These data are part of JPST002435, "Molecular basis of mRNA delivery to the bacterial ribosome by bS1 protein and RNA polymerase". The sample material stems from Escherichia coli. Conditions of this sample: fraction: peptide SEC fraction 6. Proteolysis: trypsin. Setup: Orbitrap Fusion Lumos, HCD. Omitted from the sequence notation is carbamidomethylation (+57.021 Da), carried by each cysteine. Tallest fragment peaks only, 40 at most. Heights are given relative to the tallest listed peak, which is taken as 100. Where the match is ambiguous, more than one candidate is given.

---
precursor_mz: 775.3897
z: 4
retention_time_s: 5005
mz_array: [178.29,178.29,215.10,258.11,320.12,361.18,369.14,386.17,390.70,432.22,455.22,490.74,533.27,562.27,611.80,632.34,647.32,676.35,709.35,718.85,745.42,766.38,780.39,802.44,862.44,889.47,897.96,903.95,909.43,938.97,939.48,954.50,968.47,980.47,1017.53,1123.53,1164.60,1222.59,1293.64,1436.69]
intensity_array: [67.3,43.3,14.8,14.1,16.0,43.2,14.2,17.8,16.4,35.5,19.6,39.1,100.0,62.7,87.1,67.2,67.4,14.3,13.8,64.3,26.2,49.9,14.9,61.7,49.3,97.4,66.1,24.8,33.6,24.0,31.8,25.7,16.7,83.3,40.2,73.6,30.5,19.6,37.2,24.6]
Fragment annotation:
y3: 361.18
y4: 432.22
y5: 533.27
y6: 632.34
y7: 745.42
y8: 802.44
y9: 889.47
y10: 1017.53
y11: 1164.60
y17 2+: 938.97
b6: 709.35
b7: 780.39
b7 2+: 390.70
b8: 909.43
b8 2+: 455.22
b9: 980.47
b9 2+: 490.74
b10: 1123.53
b10 2+: 562.27
b11: 1222.59
b11 2+: 611.80
b12: 1293.64
b12 2+: 647.32
b13: 1436.69
b13 2+: 718.85
b14-H2O 2+: 766.38
int(AE(+14.02)): 215.10
int(QE): 258.11
int(QEQ): 386.17
y17 2+ isotope: 939.48
Sequence: HEIISEAEAE(+14.02)VAE(+14.02)IQEQFQSGLVTAGER (90%)
Elemental formula: C133H212N36O49 | Theoretical neutral mass: 3097.5204 Da | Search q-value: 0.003 | Source protein: DNA-directed RNA polymerase subunit beta' (rpoC, P0A8T8) | Precursor neutral mass: 3097.530 Da | Order not shown by the fragments: H1-E6, I14-Q17, G26-R28